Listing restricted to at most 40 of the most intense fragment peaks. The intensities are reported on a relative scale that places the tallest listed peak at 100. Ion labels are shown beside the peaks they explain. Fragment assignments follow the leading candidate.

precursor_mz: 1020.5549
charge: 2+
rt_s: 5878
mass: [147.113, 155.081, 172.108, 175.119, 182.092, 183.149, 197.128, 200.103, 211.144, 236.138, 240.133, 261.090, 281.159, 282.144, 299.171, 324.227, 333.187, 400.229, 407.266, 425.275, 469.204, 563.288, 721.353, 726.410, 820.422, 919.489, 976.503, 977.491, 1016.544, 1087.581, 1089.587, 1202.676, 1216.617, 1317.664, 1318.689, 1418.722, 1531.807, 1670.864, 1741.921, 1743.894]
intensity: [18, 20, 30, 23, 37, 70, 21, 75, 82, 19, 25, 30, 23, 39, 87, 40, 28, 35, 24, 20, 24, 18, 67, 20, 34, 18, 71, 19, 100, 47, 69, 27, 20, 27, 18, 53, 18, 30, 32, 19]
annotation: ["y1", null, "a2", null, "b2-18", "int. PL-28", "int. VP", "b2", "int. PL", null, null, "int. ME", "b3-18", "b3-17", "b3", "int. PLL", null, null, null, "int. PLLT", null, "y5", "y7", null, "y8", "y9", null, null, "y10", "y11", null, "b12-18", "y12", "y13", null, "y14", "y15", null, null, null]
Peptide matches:
* QAVPLLTTEAPVVGTGMEVK [99%]
Chemical formula: C90H154N22O29S
Matched intensity: 68%
Bonds covered: 13 of 19
Order not fixed by the main ion series: Q1-A2, P4-L5, G14-T15, G16-V19

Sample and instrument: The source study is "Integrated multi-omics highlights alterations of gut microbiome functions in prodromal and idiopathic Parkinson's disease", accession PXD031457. Conditions of this sample: organism: human gut metagenome; material: feces. Proteolytic enzyme: trypsin. Instrument | Q Exactive HF.